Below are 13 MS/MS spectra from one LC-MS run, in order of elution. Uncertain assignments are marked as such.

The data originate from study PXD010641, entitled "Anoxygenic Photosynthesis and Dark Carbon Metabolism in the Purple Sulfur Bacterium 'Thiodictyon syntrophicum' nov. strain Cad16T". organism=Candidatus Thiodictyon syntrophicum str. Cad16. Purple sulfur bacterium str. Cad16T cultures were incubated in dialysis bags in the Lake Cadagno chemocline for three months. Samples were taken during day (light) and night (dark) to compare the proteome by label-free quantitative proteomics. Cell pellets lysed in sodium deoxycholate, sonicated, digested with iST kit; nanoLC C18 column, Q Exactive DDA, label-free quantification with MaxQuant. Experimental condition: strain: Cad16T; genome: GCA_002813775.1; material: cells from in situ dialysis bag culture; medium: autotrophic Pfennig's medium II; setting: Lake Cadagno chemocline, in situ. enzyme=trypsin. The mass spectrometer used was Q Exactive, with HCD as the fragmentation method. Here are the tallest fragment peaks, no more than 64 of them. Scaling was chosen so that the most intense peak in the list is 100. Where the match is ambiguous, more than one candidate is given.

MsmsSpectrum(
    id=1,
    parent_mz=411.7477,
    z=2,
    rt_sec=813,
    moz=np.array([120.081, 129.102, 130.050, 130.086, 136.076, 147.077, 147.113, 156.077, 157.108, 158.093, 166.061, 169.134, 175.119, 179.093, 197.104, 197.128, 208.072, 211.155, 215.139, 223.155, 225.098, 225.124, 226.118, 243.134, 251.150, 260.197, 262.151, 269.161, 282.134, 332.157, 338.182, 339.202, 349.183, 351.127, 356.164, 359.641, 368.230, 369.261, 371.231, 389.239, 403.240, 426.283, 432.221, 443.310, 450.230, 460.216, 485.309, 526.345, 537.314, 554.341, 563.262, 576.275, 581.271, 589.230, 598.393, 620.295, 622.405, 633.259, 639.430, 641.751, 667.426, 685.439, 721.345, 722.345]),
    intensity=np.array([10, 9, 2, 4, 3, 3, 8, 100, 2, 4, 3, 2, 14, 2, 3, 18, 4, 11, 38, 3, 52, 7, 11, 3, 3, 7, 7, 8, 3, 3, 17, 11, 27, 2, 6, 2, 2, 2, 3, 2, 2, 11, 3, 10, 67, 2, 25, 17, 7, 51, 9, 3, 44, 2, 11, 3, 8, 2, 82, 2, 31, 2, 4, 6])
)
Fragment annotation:
147.11 y1 +K
260.20 y2 +I
485.31 y4 +PQ
598.39 y5 +I
368.23 y6++ +H
225.10 b2 +SH
338.18 b3 +I
129.10 y1-H2O
130.09 y1-NH3
371.23 y3-NH3
197.10 a2
Interpretation: SHIPQIK (confidence 0.75)
Neutral mass: 821.481 Da

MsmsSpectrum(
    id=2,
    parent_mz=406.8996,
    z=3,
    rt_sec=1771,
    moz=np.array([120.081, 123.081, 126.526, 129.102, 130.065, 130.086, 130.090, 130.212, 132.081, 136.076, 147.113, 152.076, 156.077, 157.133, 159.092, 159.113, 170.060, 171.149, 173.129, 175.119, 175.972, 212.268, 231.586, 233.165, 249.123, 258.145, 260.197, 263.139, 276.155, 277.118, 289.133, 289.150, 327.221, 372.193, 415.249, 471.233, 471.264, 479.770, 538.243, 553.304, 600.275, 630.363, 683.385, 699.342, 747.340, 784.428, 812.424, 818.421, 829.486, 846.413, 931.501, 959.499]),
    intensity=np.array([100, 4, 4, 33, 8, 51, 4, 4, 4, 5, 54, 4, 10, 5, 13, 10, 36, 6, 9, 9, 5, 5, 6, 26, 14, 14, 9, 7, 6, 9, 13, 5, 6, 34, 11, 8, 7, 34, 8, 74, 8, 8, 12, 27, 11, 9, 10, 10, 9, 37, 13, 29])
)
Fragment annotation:
147.11 y1 +K
260.20 y2 +I
829.49 y7
415.25 y7++
479.77 y8++ +E
553.30 y9++ +F
959.50 b8
129.10 y1-H2O
130.09 y1-NH3
372.19 b3-H2O
233.17 a2
931.50 a8
249.12 int. FE-CO
277.12 int. FE
471.23 int. EANR
120.08 immonium F
Interpretation: IFEANREVIK (confidence 0.90)
Share of listed intensity explained: 59% | Neutral mass: 1217.677 Da

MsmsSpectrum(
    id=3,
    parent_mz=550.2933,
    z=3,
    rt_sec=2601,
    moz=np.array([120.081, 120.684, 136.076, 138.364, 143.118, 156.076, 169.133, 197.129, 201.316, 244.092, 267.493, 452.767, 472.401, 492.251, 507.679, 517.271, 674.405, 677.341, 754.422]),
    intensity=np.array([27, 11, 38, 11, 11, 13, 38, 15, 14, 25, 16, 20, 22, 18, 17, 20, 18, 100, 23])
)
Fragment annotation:
754.42 y6
677.34 y12++
517.27 y14+++ +PV
197.13 b2 +VP
169.13 a2
Interpretation: VPVGEDQVAHVELTR (confidence 0.60)
Neutral mass: 1647.858 Da

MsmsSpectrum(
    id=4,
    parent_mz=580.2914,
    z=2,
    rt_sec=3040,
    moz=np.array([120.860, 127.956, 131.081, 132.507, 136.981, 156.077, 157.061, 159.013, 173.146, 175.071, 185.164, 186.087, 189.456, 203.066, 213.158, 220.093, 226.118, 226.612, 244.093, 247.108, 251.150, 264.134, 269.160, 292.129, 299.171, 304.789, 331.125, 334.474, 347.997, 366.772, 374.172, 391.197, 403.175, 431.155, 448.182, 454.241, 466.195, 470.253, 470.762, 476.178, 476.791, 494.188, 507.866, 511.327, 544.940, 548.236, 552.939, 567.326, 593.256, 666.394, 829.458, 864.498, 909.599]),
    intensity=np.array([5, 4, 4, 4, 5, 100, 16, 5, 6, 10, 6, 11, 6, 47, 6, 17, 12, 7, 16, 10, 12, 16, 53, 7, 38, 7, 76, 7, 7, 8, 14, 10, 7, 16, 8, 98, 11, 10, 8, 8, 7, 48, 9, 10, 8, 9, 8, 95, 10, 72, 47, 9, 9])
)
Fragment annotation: -
Interpretation: unassigned
Neutral mass: 1158.568 Da

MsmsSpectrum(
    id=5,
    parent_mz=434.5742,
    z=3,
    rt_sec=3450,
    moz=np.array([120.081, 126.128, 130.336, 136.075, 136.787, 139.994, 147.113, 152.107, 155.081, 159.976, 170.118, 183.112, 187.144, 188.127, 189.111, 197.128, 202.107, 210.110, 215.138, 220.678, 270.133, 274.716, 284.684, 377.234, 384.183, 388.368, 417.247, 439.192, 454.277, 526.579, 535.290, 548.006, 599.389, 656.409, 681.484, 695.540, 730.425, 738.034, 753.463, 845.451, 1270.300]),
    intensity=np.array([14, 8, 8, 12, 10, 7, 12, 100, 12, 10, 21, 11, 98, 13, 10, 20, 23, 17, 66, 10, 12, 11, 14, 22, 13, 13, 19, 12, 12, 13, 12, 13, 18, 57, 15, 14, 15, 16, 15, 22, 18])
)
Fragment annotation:
147.11 y1 +K
454.28 y4 +HAV
730.43 y6 +LY
845.45 y7 +D
215.14 b2 +TL
535.29 y9-H2O++
197.13 b2-H2O
187.14 a2
136.08 immonium Y
Interpretation: TLELDLYHAVK (confidence 0.80)
Neutral mass: 1300.701 Da

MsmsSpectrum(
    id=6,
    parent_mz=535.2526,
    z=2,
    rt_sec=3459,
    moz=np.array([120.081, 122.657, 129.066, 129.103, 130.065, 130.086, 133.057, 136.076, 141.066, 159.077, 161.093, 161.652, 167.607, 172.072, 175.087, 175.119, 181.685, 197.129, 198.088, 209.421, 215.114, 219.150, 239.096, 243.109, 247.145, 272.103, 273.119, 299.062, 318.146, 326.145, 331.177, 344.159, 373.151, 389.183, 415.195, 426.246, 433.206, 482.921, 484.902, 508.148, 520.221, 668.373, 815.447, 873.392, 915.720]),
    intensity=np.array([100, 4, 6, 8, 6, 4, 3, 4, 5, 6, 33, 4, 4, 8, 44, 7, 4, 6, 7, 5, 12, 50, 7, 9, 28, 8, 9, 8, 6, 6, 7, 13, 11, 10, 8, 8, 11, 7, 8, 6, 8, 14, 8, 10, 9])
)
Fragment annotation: -
Interpretation: no confident match
Neutral mass: 1068.491 Da

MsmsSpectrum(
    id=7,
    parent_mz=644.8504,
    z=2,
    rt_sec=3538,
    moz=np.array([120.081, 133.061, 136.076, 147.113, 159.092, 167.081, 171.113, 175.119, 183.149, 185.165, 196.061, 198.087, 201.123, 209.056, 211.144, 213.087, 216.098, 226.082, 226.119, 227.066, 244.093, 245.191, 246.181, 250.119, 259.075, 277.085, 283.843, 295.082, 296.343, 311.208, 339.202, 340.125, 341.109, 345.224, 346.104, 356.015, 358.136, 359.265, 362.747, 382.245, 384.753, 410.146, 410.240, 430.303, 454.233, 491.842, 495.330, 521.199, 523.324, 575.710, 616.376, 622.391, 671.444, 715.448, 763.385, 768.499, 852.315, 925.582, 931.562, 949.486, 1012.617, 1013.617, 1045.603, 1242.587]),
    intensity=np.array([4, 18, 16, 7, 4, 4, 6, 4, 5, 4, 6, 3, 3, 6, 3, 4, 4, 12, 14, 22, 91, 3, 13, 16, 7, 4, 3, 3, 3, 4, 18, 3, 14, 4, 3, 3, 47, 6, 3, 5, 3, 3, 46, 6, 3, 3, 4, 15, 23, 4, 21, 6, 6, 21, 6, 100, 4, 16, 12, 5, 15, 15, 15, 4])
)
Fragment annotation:
175.12 y1 +R
616.38 y6
715.45 y7 +V
925.58 y9 +PI
1012.62 y10 +S
277.09 b2 +EM(+15.99)
213.09 b2-CH4SO
259.08 b2-H2O
346.10 b3-H2O
1013.62 y10 iso1
Interpretation: EM(+15.99)SPIVSVALAR (confidence 0.75)
Neutral mass: 1287.686 Da

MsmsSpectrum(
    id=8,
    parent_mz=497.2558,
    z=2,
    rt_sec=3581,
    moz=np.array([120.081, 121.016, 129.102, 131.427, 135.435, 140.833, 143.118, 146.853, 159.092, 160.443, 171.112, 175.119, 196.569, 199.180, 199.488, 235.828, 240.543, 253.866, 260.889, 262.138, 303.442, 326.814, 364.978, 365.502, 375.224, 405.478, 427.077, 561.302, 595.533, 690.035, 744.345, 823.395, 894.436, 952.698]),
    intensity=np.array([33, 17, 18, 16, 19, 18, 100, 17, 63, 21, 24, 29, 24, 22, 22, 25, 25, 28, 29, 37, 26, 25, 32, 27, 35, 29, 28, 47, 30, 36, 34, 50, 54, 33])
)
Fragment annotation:
262.14 y2 +DK
375.22 y3 +I
561.30 y4 +W
823.40 y6 +DF
894.44 y7 +A
171.11 b2 +VA
129.10 y1-H2O
143.12 a2
120.08 immonium F
159.09 immonium W
Interpretation: VADFWIDK (confidence 0.90)
Share of listed intensity explained: 43% | Neutral mass: 992.497 Da

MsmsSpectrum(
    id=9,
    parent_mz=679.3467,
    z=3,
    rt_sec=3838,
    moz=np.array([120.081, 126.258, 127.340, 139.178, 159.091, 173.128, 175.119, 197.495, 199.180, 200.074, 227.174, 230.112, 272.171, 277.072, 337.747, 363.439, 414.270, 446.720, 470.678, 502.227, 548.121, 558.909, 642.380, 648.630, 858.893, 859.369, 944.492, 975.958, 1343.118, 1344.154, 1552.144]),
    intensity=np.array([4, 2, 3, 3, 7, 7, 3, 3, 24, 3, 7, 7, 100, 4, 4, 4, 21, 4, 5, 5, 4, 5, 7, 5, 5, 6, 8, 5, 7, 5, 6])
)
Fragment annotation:
175.12 y1 +R
272.17 y2 +P
502.23 y4 +DD
859.37 y7 +NGW
227.17 b2 +LL
199.18 a2
230.11 int. TQ
159.09 immonium W
Interpretation: LLTQLVSEGHVNGWDDPR (confidence 0.90)
Share of listed intensity explained: 56% | Neutral mass: 2035.018 Da

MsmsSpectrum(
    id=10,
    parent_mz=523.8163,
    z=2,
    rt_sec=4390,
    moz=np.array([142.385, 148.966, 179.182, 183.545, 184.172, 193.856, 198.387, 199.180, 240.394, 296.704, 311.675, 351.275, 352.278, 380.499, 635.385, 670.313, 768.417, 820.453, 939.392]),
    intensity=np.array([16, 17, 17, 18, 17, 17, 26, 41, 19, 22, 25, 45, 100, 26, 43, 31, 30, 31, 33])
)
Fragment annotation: -
Interpretation: unassigned
Neutral mass: 1045.618 Da

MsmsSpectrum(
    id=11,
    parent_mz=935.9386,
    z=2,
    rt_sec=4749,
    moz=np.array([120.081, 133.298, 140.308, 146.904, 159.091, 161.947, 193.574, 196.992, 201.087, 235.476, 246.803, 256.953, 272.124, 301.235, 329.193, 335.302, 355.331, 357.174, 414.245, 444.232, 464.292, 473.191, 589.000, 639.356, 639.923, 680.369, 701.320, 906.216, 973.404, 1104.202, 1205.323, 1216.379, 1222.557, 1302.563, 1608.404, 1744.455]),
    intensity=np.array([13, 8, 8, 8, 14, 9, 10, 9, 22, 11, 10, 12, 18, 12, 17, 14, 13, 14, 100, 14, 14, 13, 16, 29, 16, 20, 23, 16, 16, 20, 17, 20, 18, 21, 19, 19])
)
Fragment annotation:
414.25 y4
701.32 y7 +GDD
473.19 y9++ +ED
272.12 b3 +VGD
357.17 int. GDAL
Interpretation: VGDALLDEIEDGDDPAAR (confidence 0.90)
Share of listed intensity explained: 27% | Neutral mass: 1869.863 Da

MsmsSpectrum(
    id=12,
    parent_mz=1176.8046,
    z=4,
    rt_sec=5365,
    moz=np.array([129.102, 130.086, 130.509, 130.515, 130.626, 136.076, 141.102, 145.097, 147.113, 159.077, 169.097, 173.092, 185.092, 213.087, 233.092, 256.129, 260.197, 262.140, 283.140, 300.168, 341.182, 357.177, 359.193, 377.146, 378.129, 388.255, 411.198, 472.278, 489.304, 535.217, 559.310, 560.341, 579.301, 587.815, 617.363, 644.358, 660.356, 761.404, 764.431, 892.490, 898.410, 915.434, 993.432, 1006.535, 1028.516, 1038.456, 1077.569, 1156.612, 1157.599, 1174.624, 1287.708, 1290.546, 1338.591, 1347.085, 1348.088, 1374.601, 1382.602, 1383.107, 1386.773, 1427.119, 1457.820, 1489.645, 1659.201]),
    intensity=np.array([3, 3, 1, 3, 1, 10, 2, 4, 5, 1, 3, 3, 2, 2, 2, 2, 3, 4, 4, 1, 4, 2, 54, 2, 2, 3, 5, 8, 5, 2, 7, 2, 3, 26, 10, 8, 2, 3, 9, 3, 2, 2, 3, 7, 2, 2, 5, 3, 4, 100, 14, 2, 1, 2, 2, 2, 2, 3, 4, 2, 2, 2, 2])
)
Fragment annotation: -
Interpretation: unknown
Neutral mass: 4703.189 Da

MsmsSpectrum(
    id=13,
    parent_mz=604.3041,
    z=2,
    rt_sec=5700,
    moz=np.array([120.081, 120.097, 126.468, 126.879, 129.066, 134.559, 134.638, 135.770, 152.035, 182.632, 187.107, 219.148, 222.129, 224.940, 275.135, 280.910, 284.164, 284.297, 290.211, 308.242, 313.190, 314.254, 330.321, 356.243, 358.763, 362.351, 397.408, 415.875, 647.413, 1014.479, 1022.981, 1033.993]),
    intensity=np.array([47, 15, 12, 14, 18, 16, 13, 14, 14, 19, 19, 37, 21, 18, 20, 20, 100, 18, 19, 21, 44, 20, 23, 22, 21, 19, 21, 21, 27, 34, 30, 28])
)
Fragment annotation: -
Interpretation: no confident match
Neutral mass: 1206.594 Da